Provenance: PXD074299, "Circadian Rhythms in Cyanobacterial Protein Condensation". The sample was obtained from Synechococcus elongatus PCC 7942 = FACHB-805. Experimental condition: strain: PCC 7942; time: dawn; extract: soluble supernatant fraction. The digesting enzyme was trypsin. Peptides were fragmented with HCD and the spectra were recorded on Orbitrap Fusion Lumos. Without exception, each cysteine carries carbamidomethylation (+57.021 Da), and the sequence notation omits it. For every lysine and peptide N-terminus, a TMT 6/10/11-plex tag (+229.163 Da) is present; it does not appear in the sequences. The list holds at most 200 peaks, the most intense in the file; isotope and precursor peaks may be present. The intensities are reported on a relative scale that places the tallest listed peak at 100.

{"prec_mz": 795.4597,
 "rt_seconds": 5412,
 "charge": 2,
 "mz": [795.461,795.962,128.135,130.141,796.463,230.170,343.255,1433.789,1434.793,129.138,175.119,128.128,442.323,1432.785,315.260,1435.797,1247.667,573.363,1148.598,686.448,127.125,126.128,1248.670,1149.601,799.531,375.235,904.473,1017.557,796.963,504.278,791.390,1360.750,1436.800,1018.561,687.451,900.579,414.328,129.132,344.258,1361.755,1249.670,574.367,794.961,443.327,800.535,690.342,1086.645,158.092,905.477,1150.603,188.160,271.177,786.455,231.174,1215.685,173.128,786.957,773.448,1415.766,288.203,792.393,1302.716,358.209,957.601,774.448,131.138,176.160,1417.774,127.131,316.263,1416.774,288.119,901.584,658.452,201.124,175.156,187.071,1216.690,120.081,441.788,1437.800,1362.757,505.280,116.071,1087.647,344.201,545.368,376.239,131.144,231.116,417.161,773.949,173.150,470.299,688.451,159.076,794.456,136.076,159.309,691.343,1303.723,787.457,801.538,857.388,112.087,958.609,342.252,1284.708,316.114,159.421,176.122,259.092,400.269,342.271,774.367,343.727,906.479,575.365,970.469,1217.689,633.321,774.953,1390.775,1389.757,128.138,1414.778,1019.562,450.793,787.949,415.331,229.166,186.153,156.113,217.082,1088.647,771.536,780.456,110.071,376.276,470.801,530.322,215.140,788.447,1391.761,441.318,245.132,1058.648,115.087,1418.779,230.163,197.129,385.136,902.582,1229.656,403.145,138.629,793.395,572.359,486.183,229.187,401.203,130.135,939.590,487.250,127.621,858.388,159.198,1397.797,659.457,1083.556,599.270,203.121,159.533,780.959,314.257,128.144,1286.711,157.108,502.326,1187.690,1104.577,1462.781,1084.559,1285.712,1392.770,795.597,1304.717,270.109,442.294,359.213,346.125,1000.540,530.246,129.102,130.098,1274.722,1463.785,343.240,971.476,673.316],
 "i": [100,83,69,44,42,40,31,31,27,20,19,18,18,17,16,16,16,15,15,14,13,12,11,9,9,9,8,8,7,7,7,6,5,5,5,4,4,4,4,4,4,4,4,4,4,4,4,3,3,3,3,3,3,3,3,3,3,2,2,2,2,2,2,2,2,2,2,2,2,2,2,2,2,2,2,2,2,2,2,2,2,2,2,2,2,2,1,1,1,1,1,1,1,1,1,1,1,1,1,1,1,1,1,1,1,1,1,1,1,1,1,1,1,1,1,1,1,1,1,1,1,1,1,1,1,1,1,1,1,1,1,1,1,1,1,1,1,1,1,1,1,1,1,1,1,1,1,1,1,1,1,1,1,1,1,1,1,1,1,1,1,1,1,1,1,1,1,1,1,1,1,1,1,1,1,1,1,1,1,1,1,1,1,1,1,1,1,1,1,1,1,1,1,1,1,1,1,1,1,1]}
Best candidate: LVMLLTGEESIR [99%]
Mods: only the fixed ones
Elemental formula: C67[13C]4H125N16[15N]O21S
Mass error: -0.8 ppm
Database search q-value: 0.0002
Residues the ladder does not order: none
Fragment ions: 112.09: immonium R-NH3, 126.13: tag reporter, 127.13: tag reporter, 127.13: tag reporter, 128.13: tag reporter, 128.14: tag reporter, 128.14: tag reporter, 129.13: tag reporter, 129.14: tag reporter, 130.14: tag reporter, 130.14: tag reporter, 131.14: tag reporter, 131.14: tag reporter, 157.11: y1-H2O, 158.09: y1-NH3, 159.08: internal-TG, 173.13: internal-SI-CO, 175.12: y1, 176.12: y1+i, 187.07: internal-GE, 197.13: internal-LT-H2O, 201.12: internal-SI, 203.12: internal-VM-CO, 215.14: internal-LT, 217.08: internal-ES, 230.17: whole tag, 231.12: internal-VM, 231.17: whole tag+i, 245.13: internal-ML, 259.09: internal-EE, 270.11: internal-TGE-H2O, 271.18: y2-NH3, 288.12: internal-TGE, 288.20: y2, 315.26: a1, 316.11: internal-GEE, 316.26: a1+i, 343.26: b1, 344.20: internal-VML, 344.26: b1+i, 346.13: internal-EES, 358.21: y3-NH3, 359.21: y3-NH3+i, 375.24: y3, 376.24: y3+i, 401.20: internal-LTGE, 403.15: internal-GEES, 414.33: a2, 415.33: a2+i, 417.16: internal-TGEE, 442.32: b2, 443.33: b2+i, 487.25: y4-NH3, 504.28: y4, 505.28: y4+i, 545.37: a3, 573.36: b3, 574.37: b3+i, 575.37: b3+2i, 633.32: y5, 658.45: a4, 659.46: a4+i, 673.32: y6-NH3, 686.45: b4, 687.45: b4+i, 688.45: b4+2i, 690.34: y6, 691.34: y6+i, 771.54: a5, 774.37: y7-NH3, 786.46: precursor-H2O²⁺, 786.96: precursor-H2O²⁺+i, 787.46: precursor-H2O²⁺+2i, 787.95: precursor-H2O²⁺+3i, 791.39: y7, 792.39: y7+i, 793.40: y7+2i, 795.46: precursor²⁺, 795.96: precursor²⁺+i, 796.46: precursor²⁺+2i, 796.96: precursor²⁺+3i, 799.53: b5, 800.54: b5+i, 801.54: b5+2i, 900.58: b6, 901.58: b6+i, 902.58: b6+2i, 904.47: y8, 905.48: y8+i, 906.48: y8+2i, 939.59: b7-H2O, 957.60: b7, 958.61: b7+i, 1000.54: y9-NH3, 1017.56: y9, 1018.56: y9+i, 1019.56: y9+2i, 1058.65: a8, 1086.65: b8, 1087.65: b8+i, 1088.65: b8+2i, 1148.60: y10, 1149.60: y10+i, 1150.60: y10+2i, 1187.69: a9, 1215.69: b9, 1216.69: b9+i, 1217.69: b9+2i, 1229.66: y11-H2O, 1247.67: y11, 1248.67: y11+i, 1249.67: y11+2i, 1274.72: a10, 1284.71: b10-H2O, 1285.71: b10-H2O+i, 1286.71: b10-H2O+2i, 1302.72: b10, 1303.72: b10+i, 1304.72: b10+2i, 1397.80: b11-H2O